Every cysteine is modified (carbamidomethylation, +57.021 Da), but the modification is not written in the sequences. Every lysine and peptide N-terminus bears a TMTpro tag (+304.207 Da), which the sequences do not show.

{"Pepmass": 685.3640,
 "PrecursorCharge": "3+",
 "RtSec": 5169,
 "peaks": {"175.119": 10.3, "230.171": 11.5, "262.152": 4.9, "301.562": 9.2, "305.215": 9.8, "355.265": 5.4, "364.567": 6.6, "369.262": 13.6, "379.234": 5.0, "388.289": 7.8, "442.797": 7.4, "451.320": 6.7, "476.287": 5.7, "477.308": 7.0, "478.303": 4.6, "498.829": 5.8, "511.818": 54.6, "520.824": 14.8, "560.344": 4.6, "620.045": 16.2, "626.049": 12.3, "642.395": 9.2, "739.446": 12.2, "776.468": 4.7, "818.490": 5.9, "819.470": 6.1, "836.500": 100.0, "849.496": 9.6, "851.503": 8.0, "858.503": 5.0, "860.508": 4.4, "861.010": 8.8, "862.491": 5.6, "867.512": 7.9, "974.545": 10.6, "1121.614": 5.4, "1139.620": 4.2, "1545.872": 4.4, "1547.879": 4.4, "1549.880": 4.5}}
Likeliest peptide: KFS[Phospho]S[Phospho]PPPLAVSR
Estimated probability: 99%
Lower-ranked matches: nothing close
Modifications: phosphorylation on S3 and phosphorylation on S4
Formula: C75[13C]14H148N18[15N]4O28P2
Calculated monoisotopic mass: 2053.0660 Da
Mass error: +2.0 ppm
Share of listed intensity explained: 45%
Bond coverage: 7 of 11
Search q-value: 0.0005
Protein: Ras-specific guanine nucleotide-releasing factor 2 (Rasgrf2, P70392)
Location: 723-734
Ion assignments:
y1	175.119
y2	262.152
cleaved tag	305.215
b1²⁺	369.262
int PPLA	379.234
b2²⁺	442.797
int PPPLA	476.287
b3-H3PO4²⁺	477.308
int PPLAV	478.303
y6	642.395
y7	739.446
y8-H2O	818.490
y8-NH3	819.470
y8	836.500

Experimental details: The sample originates from Mus musculus. The proteins were cleaved with trypsin. Fragmentation by HCD; spectra measured on Q Exactive HF.